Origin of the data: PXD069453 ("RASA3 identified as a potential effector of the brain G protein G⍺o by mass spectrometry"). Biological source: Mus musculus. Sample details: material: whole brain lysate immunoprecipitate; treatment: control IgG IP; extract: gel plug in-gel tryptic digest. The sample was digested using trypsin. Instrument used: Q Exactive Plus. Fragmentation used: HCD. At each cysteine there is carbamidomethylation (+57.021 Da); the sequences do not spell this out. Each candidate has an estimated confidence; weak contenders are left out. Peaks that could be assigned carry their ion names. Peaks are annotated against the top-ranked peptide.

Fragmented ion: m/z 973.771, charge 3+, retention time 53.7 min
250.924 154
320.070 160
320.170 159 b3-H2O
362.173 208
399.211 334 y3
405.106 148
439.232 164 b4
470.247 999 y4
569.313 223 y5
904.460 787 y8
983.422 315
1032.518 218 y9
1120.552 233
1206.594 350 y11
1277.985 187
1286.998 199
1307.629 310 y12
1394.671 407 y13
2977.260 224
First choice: LSHTSSTSSDSGSQYSTSSQSTFVAHSR - fairly confident
Modifications: none | Theoretical neutral mass: 2918.2915 Da | Share of listed intensity explained: 68% | Backbone bonds with an ion: 9 of 27 | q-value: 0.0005 | Organism: Mus musculus | Observed mass: 2918.291 Da